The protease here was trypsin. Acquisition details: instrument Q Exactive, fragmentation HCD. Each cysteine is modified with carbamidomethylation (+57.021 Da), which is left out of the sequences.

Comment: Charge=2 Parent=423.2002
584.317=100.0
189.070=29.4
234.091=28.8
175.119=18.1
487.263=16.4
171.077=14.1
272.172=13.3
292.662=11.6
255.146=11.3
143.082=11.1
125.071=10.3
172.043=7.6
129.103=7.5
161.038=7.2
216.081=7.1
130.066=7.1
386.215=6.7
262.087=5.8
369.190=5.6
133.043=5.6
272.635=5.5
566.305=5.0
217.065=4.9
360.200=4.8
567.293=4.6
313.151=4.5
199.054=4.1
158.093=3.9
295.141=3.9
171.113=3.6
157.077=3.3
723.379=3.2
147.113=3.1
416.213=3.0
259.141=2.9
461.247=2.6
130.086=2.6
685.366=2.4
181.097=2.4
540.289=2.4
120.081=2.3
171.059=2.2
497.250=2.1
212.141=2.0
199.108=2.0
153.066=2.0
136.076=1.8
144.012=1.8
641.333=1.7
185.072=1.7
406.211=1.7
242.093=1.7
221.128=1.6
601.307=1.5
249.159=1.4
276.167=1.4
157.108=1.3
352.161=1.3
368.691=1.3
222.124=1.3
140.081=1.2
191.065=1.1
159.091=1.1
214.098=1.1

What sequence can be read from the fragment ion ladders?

The neutral mass calculated from the precursor m/z 423.2002 and charge 2+ is 844.386 Da.

y ions in order from the C-terminus, measured from water plus a proton (19.018):
y1 175.119: +156.101 = R
y2 272.172: +97.053 = P
y3 386.215: +114.043 = N
y4 487.263: +101.048 = T
y5 584.317: +97.054 = P
y6 685.366: +101.049 = T
From the end of the y ladder to the whole peptide (MH+): 160.03 = C(+57.02)

Match = CTPTNPR, mass (calc.) = 844.386 Da.

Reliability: 0.99
Marked peaks: {"a1": 133.043, "y1-H2O": 157.108, "y1-NH3": 158.093, "internal-TP-CO": 171.113, "y1": 175.119, "internal-TP-H2O": 181.097, "internal-TP": 199.108, "a2": 234.091, "y2-NH3": 255.146, "b2": 262.087, "y2": 272.172, "y5 2+": 292.662, "internal-PTN-H2O": 295.141, "internal-PTN": 313.151, "y3-NH3": 369.190, "y3": 386.215, "y4": 487.263, "y5-H2O": 566.305, "y5-NH3": 567.293, "y5": 584.317, "y6": 685.366}